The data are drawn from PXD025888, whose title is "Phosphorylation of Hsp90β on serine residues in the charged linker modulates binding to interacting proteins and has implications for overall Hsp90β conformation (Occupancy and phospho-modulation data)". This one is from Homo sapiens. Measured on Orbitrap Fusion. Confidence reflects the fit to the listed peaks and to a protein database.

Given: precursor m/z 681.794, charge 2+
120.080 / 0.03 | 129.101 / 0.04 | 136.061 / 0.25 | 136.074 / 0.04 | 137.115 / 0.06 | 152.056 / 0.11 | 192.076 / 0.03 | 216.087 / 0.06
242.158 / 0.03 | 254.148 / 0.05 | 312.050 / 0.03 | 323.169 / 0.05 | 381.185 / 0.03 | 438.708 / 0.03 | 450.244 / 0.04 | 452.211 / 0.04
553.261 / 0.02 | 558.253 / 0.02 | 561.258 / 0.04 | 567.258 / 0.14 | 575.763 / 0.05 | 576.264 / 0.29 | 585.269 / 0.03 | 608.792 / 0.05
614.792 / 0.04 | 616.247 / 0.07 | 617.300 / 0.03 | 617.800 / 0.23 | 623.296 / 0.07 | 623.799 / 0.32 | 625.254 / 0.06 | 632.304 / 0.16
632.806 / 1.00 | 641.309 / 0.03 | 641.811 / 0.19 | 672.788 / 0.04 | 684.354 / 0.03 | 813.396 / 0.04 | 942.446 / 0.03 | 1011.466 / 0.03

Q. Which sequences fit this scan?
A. R(+10)SS(ph)EER(+10)EAGEI
Posterior probability: 0.90
Other possibilities: R(+10)S(ph)SEER(+10)EAGEI 0.05
The doubt is over which residue is modified.

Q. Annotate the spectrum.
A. {"y6": 684.354, "y7": 813.396, "y8": 942.446, "b2": 254.148, "b10^2": 616.247, "y9-H3PO4": 1011.466, "b3-H3PO4": 323.169, "b4-H3PO4": 452.211, "b7-H3PO4^2": 438.708, "b10-H3PO4^2": 567.258, "prec-H3PO4^2": 632.806, "prec-H2O^2": 672.788}

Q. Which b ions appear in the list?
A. b2 and b10.

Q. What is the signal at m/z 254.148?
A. m/z 254.148 is due to b2, that is, the first 2 residues (RS), charge 1+.

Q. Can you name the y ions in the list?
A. y6, y7 and y8.